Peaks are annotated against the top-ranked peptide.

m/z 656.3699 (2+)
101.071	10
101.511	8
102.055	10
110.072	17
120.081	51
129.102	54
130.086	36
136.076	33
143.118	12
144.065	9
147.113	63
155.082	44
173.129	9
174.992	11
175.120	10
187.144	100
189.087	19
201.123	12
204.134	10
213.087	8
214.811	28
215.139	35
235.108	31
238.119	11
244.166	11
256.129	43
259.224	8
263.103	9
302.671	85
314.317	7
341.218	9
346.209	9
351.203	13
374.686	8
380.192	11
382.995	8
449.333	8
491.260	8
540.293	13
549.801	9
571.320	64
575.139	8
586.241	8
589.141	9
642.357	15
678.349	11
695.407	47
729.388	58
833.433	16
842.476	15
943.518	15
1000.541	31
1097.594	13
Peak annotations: 101.071 is immonium Q, 129.102 is y1-H2O, 130.086 is y1-NH3, 147.113 is y1, 155.082 is PG internal, 173.129 is LS-CO internal, 187.144 is a2, 201.123 is LS internal, 215.139 is b2, 238.119 is PGT-H2O internal, 256.129 is PGT internal, 346.209 is y3, 351.203 is b4-H2O, 540.293 is y11-H2O++, 571.320 is y5, 642.357 is y6, 729.388 is y7, 842.476 is y8, 943.518 is y9, 1000.541 is y10, 1097.594 is y11
Leading candidate: TLPGTLSAPQAQK (0.99)
Chemical formula: C57H98N16O19 | Intensity explained: 55% | Backbone bonds with an ion: 9 of 12 | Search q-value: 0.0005 | Precursor neutral mass: 1310.725 Da | Order not shown by the fragments: T1-L2, P9-Q10, A11-Q12

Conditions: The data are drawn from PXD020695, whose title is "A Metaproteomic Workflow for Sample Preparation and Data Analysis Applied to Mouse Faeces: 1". Sample conditions: organism: mouse gut metagenome; material: faeces. Digestion protease: trypsin. Mass spectrometer Q Exactive HF, fragmentation HCD.